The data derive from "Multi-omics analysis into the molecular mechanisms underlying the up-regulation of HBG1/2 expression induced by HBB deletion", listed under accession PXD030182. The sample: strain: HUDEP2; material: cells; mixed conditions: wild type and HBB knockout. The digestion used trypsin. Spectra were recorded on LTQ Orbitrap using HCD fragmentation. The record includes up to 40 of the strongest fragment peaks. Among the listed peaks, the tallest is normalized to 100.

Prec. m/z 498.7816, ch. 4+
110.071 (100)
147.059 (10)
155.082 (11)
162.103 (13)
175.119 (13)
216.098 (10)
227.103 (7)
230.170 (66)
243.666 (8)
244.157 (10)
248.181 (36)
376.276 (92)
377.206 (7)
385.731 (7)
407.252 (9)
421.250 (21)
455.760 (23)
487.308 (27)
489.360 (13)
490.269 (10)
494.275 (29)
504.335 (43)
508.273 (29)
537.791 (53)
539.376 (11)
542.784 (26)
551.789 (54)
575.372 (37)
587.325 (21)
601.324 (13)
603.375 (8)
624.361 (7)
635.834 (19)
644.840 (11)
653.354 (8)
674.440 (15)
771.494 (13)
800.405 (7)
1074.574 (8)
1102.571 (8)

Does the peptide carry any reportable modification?
Yes. Modification list: a TMT 6/10/11-plex tag on the N-terminus, oxidation on M1 and a TMT 6/10/11-plex tag on K13.

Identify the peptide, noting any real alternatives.
(+229.16)-M(+15.99)LLHSEQHPGQLK(+229.16)
Assignment confidence: 0.99

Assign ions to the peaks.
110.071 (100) H immonium
147.059 (10) n/a
155.082 (11) n/a
162.103 (13) n/a
175.119 (13) n/a
216.098 (10) n/a
227.103 (7) n/a
230.170 (66) tag ion
243.666 (8) n/a
244.157 (10) n/a
248.181 (36) n/a
376.276 (92) y1
377.206 (7) b1
385.731 (7) n/a
407.252 (9) n/a
421.250 (21) n/a
455.760 (23) n/a
487.308 (27) n/a
489.360 (13) y2
490.269 (10) n/a
494.275 (29) precursor-H2O 4+
504.335 (43) n/a
508.273 (29) n/a
537.791 (53) n/a
539.376 (11) b3-CH4SO
542.784 (26) b7 2+
551.789 (54) n/a
575.372 (37) n/a
587.325 (21) n/a
601.324 (13) n/a
603.375 (8) b3
624.361 (7) n/a
635.834 (19) n/a
644.840 (11) n/a
653.354 (8) n/a
674.440 (15) y4
771.494 (13) y5
800.405 (7) b12-NH3 2+
1074.574 (8) n/a
1102.571 (8) n/a

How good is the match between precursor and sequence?
theoretical_mz=498.7830; error=-2.8 ppm.

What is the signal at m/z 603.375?
It is b3 at m/z 603.375: the first 3 residues (MLL), charge 1+.

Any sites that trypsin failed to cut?
No missed sites.

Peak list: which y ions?
y1, y2, y4 and y5.